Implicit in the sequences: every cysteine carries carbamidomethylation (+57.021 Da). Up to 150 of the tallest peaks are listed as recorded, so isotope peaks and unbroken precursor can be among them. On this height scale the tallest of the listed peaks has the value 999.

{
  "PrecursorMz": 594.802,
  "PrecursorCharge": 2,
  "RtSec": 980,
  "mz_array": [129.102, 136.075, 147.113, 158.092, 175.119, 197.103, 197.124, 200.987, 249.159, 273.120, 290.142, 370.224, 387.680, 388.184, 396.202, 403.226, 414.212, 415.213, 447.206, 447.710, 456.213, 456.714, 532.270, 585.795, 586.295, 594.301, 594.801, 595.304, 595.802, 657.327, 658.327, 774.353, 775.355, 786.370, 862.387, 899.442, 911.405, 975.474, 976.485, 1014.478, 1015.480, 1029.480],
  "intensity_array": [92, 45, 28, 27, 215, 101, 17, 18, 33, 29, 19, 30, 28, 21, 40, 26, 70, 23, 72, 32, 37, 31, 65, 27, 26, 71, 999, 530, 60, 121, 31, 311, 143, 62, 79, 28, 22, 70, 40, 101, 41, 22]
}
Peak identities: [(175.119, "y1 +R"), (290.142, "y2 +D"), (403.226, "y3 +I"), (532.270, "y4 +E"), (862.387, "y7 +SQD"), (975.474, "y8 +L"), (657.327, "b6"), (786.370, "b7 +E"), (899.442, "b8 +I"), (1014.478, "b9 +D"), (158.092, "y1-17"), (273.120, "y2-17"), (197.103, "b2-17"), (585.795, "precursor-18^2+"), (594.801, "precursor^2+"), (586.295, "precursor-18^2+ isotope"), (595.304, "precursor^2+ isotope"), (595.802, "precursor^2+ 2nd isotope"), (658.327, "b6 isotope"), (976.485, "y8 isotope"), (1015.480, "b9 isotope")]
ID: GRLSQDEIDR, 99%
Intensity explained: 69%
Cleavages seen: 6 of 9
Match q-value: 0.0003
Order not shown by the fragments: G1-R2, S4-D6

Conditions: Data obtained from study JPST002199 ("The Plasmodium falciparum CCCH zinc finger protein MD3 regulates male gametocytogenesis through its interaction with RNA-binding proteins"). Sample details: organism: Plasmodium falciparum. Protease used: trypsin. Which fragmentation method? HCD.